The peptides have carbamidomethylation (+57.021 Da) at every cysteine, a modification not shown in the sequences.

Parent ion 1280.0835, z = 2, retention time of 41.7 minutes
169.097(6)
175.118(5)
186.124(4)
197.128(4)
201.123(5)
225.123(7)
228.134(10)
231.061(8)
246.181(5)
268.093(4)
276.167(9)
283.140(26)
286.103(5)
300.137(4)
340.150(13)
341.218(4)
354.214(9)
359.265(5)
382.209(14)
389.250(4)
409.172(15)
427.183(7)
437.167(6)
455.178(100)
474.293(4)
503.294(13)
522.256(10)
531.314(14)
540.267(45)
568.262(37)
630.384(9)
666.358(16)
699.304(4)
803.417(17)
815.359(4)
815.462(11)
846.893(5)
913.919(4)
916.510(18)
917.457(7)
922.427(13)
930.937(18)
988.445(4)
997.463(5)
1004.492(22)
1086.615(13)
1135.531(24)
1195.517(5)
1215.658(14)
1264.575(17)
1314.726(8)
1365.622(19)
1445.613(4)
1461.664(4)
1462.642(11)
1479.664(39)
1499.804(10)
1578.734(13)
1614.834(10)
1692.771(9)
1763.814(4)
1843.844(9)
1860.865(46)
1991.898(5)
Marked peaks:
175.118,y1 +R
276.167,y2 +T
389.250,y3 +I
503.294,y4 +N
666.358,y5 +Y
803.417,y6 +H
917.457,y7 +N
1004.492,y8 +S
1135.531,y9 +M
1264.575,y10 +E
1365.622,y11 +T
1479.664,y12 +N
1578.734,y13 +V
1692.771,y14 +N
846.893,y14^2
1763.814,y15 +A
1860.865,y16 +P
930.937,y16^2
1991.898,y17 +M
225.123,b2 +[Gln->pyro-Glu]-QL
340.150,b3 +D
455.178,b4 +D
568.262,b5 +I
699.304,b6 +M
1461.664,y12-18
1462.642,y12-17
1843.844,y16-17
922.427,y16-17^2
437.167,b4-18
197.128,a2
427.183,a4
540.267,a5
169.097,int PA
231.061,int DD
283.140,int PAN
300.137,int MPA
382.209,int PANV
Peptide matches:
- [Gln->pyro-Glu]-QLDDIMPANVNTEMSNHYNITR | 0.99
Molecular formula: C107H167N31O38S2; Calculated monoisotopic mass: 2558.1530 Da; Precursor error: -0.2 ppm; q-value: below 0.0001; Source protein: Alanine dehydrogenase (Fjoh_0022, A5FP13); Position in protein: 206-227; Neutral mass: 2558.152 Da
Further peaks fit a co-eluting peptide: LNLNTM[Oxidation]ELNGQVEGITGQVGDIVK, charge 2, m/z 1279.65; its peaks: b2 228.134, y2 246.181, b3 341.218, y3 359.265, y4 474.293, y5 531.314, y6 630.384, y8 815.462, y9 916.510, y11 1086.615, y12 1215.658, y13 1314.726, y15 1499.804

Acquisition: The sample material stems from Flavobacterium johnsoniae UW101. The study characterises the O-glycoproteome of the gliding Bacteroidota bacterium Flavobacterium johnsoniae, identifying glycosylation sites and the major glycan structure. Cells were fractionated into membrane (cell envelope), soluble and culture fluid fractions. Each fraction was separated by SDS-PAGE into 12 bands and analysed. Sample details: strain: UW101; extract: SDS-PAGE gel bands, trypsin digest. The sample was digested using trypsin. Spectra from Orbitrap Fusion Lumos.